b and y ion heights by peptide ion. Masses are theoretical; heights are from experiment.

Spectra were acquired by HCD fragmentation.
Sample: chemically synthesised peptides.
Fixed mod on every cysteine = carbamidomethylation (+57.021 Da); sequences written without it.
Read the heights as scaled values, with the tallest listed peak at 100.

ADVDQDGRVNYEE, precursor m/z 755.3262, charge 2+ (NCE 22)
148.060,16.66 = y1;
187.071,13.33 = b2;
277.103,39.99 = y2;
286.140,30.00 = b3;
401.167,33.33 = b4;
440.166,26.66 = y3;
529.225,33.33 = b5;
535.747,6.67 = b10^2;
554.209,13.33 = y4;
555.247,13.33 = y9^2;
612.760,20.00 = y10^2;
617.278,26.66 = b11^2;
644.252,6.67 = b6;
653.278,16.66 = y5;
662.294,53.32 = y11^2;
681.800,100.00 = b12^2;
719.808,3.33 = y12^2;
809.379,6.67 = y6;
857.375,20.00 = b8;
866.400,13.33 = y7;
956.443,23.33 = b9;
981.427,66.65 = y8;
1070.486,30.00 = b10;
1109.486,26.66 = y9;
1224.513,43.33 = y10;
1233.549,33.33 = b11;
1362.592,6.67 = b12

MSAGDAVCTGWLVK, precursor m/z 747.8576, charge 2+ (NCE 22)
147.113,22.00 = y1;
219.080,17.00 = b2;
246.181,16.00 = y2;
290.117,10.00 = b3;
347.138,7.00 = b4;
359.265,17.00 = y3;
462.165,23.00 = b5;
533.202,18.01 = b6;
545.345,6.00 = y4;
602.366,15.00 = y5;
632.271,28.00 = b7;
638.821,34.01 = y12^2;
682.337,20.00 = y13^2;
703.414,20.00 = y6;
792.302,6.00 = b8;
863.444,100.00 = y7;
893.349,3.00 = b9;
950.371,2.00 = b10;
962.513,48.00 = y8;
1033.550,32.01 = y9;
1136.450,6.00 = b11;
1148.577,14.00 = y10;
1205.598,29.00 = y11;
1249.534,6.00 = b12;
1276.635,16.00 = y12;
1348.602,10.00 = b13;
1363.667,7.00 = y13

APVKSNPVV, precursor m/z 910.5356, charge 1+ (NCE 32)
169.097,26.00 = b2;
268.166,32.01 = b3;
314.207,16.00 = y3;
396.261,40.99 = b4;
428.250,7.00 = y4;
483.293,35.01 = b5;
597.336,100.00 = b6;
643.377,37.99 = y6;
694.388,11.00 = b7;
742.446,4.00 = y7;
793.457,33.01 = b8;
839.499,7.00 = y8